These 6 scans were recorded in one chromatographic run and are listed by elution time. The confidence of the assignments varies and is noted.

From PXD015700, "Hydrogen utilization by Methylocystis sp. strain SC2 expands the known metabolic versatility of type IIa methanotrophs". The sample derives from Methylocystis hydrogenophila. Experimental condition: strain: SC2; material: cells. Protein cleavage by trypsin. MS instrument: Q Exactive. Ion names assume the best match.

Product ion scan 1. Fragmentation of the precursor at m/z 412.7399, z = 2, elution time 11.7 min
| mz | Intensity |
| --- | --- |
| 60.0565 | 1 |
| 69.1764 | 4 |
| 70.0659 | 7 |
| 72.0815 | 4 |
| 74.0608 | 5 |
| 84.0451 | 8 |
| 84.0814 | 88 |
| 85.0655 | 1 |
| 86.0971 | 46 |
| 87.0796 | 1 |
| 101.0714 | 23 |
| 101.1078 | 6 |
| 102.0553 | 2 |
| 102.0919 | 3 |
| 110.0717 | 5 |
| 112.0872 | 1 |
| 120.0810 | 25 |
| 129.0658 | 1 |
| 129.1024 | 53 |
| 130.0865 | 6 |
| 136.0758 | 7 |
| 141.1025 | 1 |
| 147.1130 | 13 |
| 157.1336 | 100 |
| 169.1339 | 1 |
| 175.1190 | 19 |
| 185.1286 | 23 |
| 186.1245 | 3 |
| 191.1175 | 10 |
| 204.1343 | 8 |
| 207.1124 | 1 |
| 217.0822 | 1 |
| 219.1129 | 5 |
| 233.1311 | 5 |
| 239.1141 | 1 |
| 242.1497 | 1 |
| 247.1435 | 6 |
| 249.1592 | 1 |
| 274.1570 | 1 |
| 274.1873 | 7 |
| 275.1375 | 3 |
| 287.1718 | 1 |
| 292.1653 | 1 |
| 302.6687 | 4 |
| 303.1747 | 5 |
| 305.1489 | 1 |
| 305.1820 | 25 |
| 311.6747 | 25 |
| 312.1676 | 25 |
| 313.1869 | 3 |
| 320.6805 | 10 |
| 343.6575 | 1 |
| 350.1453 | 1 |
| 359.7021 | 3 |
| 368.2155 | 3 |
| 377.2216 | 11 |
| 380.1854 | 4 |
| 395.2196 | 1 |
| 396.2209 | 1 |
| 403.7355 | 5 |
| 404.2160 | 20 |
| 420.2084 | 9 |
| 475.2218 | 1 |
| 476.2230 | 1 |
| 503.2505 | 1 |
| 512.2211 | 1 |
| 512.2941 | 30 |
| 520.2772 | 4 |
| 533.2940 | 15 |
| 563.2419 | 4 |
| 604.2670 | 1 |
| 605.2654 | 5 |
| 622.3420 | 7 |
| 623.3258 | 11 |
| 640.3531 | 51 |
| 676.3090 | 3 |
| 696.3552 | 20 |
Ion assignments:
157.13 → a2
640.35 → y5
86.10 → Imm-L/I
512.29 → y4
311.67 → y5-18^2
312.17 → y5-17^2
101.07 → Imm-Q
185.13 → b2
175.12 → y1
377.22 → y6^2
623.33 → y5-17
320.68 → y5^2
84.05 → Imm-Q-17
622.34 → y5-18
274.19 → y2
110.07 → Imm-H
74.06 → Imm-T
403.74 → parent-18^2
72.08 → Imm-V
313.19 → b3
368.22 → y6-18^2
242.15 → int IQ
112.09 → Imm-R-17
396.22 → b4-18
239.11 → int TH
Peptide call: AIQTHVR
Assignment confidence: possible
Runners-up: none close

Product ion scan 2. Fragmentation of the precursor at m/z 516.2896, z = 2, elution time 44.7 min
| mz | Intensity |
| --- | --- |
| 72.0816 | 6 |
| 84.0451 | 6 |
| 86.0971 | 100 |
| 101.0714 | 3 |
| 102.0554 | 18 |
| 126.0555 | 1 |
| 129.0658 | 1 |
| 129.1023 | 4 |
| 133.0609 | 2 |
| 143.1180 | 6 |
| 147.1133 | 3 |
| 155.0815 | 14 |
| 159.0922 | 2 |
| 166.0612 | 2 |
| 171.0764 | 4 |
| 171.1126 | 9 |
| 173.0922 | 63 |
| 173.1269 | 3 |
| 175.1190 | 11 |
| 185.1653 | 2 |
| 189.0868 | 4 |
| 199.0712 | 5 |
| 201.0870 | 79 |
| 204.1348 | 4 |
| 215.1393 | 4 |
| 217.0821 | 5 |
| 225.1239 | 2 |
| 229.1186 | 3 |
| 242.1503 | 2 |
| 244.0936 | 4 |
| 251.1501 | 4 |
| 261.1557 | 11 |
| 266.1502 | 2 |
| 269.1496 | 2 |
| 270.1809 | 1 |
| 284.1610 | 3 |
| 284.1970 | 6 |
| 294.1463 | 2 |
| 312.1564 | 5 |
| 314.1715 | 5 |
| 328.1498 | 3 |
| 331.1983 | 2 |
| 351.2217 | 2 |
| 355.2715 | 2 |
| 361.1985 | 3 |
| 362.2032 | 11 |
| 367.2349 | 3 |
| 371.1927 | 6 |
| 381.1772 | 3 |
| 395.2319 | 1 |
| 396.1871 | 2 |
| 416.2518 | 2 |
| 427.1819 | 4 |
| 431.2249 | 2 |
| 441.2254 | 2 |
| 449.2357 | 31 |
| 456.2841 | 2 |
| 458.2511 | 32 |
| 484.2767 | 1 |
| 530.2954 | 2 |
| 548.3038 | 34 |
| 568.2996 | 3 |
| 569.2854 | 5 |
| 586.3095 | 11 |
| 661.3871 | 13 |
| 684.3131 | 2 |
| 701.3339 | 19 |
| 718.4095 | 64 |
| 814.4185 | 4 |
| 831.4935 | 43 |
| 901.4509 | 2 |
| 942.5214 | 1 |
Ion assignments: no assignments
Peptide call: no reliable match

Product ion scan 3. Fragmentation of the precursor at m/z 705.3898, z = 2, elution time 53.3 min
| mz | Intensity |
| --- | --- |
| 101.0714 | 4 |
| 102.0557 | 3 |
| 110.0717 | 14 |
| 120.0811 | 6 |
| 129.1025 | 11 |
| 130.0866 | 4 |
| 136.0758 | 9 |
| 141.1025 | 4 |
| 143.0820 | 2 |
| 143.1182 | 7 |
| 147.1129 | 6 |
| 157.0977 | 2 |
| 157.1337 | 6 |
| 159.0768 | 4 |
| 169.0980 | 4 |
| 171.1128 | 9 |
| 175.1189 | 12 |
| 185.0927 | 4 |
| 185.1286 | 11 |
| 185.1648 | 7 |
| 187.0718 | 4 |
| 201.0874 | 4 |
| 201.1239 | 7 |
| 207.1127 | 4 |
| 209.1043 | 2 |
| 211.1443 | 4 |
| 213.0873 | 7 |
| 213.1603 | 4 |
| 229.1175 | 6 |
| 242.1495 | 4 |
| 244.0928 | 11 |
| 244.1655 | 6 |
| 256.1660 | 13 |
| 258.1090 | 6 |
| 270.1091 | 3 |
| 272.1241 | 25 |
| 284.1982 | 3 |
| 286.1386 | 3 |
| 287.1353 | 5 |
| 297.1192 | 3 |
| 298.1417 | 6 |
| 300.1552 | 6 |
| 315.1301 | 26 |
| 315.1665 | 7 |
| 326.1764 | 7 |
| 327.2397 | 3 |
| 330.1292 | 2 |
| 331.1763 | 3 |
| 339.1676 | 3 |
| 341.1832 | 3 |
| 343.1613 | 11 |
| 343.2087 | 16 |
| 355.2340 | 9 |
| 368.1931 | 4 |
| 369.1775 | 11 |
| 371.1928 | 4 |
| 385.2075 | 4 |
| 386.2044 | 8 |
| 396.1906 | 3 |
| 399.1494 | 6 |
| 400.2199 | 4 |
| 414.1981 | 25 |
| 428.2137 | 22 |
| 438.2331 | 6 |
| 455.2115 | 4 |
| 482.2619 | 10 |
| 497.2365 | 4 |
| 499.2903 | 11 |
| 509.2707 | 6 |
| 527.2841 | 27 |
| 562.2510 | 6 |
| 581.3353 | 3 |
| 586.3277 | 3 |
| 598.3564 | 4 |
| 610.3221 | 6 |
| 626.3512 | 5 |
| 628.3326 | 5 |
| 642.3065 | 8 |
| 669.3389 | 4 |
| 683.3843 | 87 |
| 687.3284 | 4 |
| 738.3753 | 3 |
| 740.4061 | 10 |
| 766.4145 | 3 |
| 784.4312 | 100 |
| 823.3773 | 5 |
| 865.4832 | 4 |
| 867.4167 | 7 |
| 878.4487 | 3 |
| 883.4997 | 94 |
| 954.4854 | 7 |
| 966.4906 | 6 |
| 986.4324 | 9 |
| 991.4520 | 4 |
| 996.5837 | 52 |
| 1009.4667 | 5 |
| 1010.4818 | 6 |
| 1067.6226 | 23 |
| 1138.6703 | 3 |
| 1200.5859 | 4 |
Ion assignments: no assignments
Peptide call: no confident match

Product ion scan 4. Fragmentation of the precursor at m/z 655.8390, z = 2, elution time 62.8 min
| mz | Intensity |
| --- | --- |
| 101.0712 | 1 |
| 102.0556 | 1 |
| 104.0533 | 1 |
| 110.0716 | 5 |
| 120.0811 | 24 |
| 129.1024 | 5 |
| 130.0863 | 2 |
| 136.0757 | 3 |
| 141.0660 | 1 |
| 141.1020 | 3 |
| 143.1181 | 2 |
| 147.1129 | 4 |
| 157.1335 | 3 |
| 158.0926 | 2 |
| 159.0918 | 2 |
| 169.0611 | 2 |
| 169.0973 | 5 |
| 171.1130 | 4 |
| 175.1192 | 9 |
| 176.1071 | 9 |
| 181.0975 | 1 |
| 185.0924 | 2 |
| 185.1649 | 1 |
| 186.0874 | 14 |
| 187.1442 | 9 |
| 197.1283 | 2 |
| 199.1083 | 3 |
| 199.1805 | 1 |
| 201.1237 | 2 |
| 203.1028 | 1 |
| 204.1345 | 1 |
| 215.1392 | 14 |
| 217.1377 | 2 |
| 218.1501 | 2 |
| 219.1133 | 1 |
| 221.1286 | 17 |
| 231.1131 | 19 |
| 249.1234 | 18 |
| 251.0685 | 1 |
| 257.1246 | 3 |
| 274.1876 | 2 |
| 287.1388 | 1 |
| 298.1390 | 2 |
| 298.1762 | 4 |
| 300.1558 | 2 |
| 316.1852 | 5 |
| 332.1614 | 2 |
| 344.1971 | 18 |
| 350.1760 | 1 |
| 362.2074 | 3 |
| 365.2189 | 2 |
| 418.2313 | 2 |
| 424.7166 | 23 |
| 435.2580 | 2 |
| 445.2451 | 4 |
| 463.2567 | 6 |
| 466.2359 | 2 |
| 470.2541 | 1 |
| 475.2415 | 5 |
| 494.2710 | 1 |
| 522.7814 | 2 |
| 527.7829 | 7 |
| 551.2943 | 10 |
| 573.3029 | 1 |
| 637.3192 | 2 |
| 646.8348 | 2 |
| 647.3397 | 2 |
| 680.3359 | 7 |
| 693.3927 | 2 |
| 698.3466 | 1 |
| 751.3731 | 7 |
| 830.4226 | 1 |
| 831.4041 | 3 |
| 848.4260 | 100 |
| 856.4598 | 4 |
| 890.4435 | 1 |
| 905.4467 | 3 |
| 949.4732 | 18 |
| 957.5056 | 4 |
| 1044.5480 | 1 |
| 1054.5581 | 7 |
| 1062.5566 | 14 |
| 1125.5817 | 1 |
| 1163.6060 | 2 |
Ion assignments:
848.43 → y8
120.08 → Imm-F
424.72 → y8^2
231.11 → b2-18
249.12 → b2
344.20 → b3-18
949.47 → y9
221.13 → a2
215.14 → int TL
1062.56 → y10
551.29 → y5
187.14 → int TL-28
175.12 → y1
751.37 → y7
680.34 → y6
463.26 → b4
475.24 → y9^2
169.10 → int PA
316.19 → int TLT
445.25 → b4-18
298.18 → int TLT-18
171.11 → int TP-28
831.40 → y8-17
136.08 → Imm-Y
199.11 → int TP
362.21 → b3
141.10 → int PA-28
647.34 → parent-18^2 13C
522.78 → y10-18^2
332.16 → y6-17^2
158.09 → y1-17
298.14 → int PAE
646.83 → parent-18^2
1163.61 → y11
274.19 → y2
435.26 → a4
197.13 → int TL-18
466.24 → y9-18^2
181.10 → int TP-18
494.27 → y4
1044.55 → y10-18
573.30 → y11-18^2
102.06 → Imm-E
830.42 → y8-18
Peptide call: FTLTPAEGGYVR
Assignment confidence: confident
Runners-up: none close

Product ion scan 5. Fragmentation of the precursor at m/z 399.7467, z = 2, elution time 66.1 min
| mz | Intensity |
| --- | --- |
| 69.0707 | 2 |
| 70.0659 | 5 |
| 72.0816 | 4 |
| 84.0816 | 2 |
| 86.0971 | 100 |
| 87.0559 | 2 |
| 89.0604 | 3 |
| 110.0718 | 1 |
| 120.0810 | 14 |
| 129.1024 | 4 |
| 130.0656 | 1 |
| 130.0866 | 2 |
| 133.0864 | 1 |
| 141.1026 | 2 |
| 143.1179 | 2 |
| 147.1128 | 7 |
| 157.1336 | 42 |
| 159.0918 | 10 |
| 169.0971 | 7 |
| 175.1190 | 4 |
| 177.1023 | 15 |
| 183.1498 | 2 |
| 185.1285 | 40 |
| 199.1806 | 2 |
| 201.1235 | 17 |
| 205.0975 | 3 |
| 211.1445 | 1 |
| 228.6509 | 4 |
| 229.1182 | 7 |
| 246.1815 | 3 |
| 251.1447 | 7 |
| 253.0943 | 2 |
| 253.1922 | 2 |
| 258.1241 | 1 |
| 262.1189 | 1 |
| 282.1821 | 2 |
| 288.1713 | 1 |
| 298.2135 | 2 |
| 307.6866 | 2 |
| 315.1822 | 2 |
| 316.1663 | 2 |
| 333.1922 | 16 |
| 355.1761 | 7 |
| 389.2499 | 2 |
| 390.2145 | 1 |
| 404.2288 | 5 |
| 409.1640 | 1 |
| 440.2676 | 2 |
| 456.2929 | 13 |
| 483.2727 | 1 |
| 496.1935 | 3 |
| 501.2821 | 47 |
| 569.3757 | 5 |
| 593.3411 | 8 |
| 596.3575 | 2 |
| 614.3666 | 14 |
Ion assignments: no assignments
Peptide call: none found

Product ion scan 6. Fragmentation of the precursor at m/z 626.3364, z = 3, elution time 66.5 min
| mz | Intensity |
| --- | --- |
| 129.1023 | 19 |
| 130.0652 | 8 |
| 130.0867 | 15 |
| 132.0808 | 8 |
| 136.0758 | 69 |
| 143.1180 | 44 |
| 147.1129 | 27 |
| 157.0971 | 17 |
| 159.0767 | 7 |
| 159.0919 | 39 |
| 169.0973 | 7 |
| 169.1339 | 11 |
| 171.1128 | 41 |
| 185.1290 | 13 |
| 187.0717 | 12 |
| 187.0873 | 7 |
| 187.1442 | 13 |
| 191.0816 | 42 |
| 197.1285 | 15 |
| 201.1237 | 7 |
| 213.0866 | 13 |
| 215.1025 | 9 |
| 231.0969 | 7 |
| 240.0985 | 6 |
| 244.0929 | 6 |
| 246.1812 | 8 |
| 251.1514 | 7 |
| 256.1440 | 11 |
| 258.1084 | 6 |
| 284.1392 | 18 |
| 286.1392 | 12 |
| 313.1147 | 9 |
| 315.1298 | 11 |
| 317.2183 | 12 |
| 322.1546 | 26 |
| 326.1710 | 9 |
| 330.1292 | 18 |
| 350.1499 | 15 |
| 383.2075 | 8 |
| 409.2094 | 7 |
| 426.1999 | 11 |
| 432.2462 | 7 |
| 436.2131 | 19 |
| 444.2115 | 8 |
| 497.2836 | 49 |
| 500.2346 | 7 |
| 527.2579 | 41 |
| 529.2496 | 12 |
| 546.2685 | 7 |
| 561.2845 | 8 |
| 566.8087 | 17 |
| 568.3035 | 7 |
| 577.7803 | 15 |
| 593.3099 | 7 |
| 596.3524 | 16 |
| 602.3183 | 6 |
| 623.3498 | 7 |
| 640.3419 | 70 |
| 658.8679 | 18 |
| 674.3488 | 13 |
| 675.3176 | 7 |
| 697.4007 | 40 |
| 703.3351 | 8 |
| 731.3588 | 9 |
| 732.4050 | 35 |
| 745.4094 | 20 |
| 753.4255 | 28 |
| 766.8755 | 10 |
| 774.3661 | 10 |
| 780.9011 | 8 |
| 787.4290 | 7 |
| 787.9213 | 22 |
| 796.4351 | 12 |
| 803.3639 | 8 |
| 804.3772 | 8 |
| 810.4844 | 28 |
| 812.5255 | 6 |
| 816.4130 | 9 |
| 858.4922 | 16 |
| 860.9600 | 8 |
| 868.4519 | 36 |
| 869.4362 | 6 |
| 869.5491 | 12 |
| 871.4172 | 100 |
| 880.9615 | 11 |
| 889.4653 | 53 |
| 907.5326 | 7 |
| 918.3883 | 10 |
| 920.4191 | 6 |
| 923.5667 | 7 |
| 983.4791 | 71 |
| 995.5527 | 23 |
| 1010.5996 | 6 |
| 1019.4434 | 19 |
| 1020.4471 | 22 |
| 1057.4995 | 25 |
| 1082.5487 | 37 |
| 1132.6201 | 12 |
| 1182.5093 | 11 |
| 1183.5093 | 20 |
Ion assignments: no assignments
Peptide call: unassigned
A peptide near this m/z would explain some peaks: YWETLYTDEGAHFDK (3+, m/z 625.61): y1 147.11, b2 350.15, y3 409.21, y4 546.27, y7 803.36, y9 1019.44, y10 1182.51